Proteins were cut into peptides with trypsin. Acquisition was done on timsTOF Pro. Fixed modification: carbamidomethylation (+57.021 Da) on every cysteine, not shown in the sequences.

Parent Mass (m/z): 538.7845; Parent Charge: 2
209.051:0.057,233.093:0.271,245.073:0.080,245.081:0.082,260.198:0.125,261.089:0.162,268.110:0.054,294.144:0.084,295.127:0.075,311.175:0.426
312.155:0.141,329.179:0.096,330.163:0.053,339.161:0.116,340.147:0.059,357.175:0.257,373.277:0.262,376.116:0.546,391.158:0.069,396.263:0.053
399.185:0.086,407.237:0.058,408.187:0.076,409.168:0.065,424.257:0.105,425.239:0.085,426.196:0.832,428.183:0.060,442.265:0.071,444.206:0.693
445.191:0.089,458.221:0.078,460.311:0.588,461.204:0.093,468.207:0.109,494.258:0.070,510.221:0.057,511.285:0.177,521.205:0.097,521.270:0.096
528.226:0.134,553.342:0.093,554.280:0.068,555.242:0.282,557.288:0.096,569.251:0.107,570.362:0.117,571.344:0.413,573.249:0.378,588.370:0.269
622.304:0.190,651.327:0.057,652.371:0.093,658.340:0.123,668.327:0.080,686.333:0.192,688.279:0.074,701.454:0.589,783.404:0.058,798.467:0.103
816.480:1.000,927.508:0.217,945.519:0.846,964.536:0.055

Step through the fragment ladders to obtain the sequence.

For the precursor at m/z 538.7845 in charge state 2+, the neutral mass is 1075.554 Da.

Here is the y series, read from the C-terminus and starting from water plus a proton (19.018):
y2 260.198: +241.180 = tentatively K + L/I, order unknown
y3 373.277: +113.079 = L/I
y4 460.311: +87.034 = S
y5 588.370: +128.059 = Q
y6 701.454: +113.084 = L/I
y7 816.480: +115.026 = D
y8 945.519: +129.039 = E
Spacing between the final y ion and MH+: 131.04 = M

b series, reading in from the N-terminus, initial value a proton (1.007):
b2 261.089: +260.082 = tentatively E + M, order unknown
b3 376.116: +115.027 = D

Together the steps give MEDLQSL(241.180 Da), with each open stretch written as its mass. L stands for leucine or isoleucine, which have the same mass.

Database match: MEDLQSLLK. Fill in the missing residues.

241.180 = LK (calculated 241.179)
Peptide mass: 1075.558 Da (calculated).

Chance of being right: 99%
Ion assignments: y2 +LK at 260.20 | y3 +L at 373.28 | y4 +S at 460.31 | y5 +Q at 588.37 | y6 +L at 701.45 | y7 +D at 816.48 | y8 +E at 945.52 | b2 +ME at 261.09 | b3 +D at 376.12 | y5-H2O at 570.36 | y5-NH3 at 571.34 | y7-H2O at 798.47 | y8-H2O at 927.51 | a2 at 233.09 | internal LQS at 329.18 | internal DLQ at 357.18 | internal LQSL at 442.27 | internal DLQS at 444.21